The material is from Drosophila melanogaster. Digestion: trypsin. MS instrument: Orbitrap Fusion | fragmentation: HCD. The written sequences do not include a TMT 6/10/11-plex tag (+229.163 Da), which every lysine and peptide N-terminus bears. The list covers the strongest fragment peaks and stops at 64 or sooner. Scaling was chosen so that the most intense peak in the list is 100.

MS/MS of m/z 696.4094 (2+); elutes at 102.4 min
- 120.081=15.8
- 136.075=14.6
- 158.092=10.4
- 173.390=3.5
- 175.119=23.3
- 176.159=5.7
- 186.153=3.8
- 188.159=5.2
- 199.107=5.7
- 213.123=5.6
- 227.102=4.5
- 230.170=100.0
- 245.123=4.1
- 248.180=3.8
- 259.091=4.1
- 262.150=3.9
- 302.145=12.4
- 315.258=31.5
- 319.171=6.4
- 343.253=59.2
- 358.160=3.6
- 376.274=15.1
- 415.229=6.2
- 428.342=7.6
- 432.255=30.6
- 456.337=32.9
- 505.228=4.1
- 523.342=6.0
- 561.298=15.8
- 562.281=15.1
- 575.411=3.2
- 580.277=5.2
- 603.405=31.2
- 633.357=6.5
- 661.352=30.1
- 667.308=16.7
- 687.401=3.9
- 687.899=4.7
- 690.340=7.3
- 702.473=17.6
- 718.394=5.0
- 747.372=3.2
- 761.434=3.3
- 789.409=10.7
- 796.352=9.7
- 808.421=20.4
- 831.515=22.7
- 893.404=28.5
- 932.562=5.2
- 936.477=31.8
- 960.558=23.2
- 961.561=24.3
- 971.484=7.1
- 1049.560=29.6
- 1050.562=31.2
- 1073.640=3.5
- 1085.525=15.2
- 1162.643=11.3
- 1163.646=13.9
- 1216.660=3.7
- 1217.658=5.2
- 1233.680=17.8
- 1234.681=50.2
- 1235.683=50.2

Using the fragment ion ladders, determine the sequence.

Precursor record: m/z 696.4094 | charge 2+ | neutral mass 1390.804 Da.

With water plus a proton (19.018) as the starting point, the y ladder from the C-terminus reads:
y1 175.119: +156.101 = R
y2 262.150: +87.031 = S
y3 319.171: +57.021 = G
y4 432.255: +113.084 = L/I
y5 561.298: +129.043 = E
y6 690.340: +129.042 = E
y7 789.409: +99.069 = V
y8 936.477: +147.068 = F
y9 1049.560: +113.083 = L/I
Last y -> MH+ (whole peptide): 342.25 = L/I with the terminal +229.16

Reading the b ions from the N-terminus, with a proton (1.007) as the start:
b1 343.253: +342.246 = L/I with the terminal +229.16
b2 456.337: +113.084 = L/I
b3 603.405: +147.068 = F
b4 702.473: +99.068 = V
b5 831.515: +129.042 = E
b6 960.558: +129.043 = E
b7 1073.640: +113.082 = L/I
MH+ - H2O - last b ion: 300.16 = a gap (residues unknown)

The matching sequence is LIFVEEIGSR, which has a calculated mass of 1390.802 Da. The masses do not tell L from I, so that choice is not read from the ladders.

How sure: firm
Interpreted peaks:
- y1+, 175.119
- y2+, 262.150
- y3+, 319.171
- y4+, 432.255
- y5+, 561.298
- y6+, 690.340
- y7+, 789.409
- y8+, 936.477
- y9+, 1049.560
- b1+, 343.253
- b2+, 456.337
- b3+, 603.405
- b4+, 702.473
- b5+, 831.515
- b6+, 960.558
- b7+, 1073.640
- y1-NH3+, 158.092
- y2-NH3+, 245.123
- y3-NH3+, 302.145
- y4-NH3+, 415.229
- a1+, 315.258
- a2+, 428.342
- a3+, 575.411
- a6+, 932.562
- parent-H2O++, 687.401
- parent-NH3++, 687.899
- internal EE, 259.091
- internal VEE, 358.160
- internal FVEE, 505.228
- immonium F, 120.081
- cleaved tag, 230.170
- b6+ iso1, 961.561
- y9+ iso1, 1050.562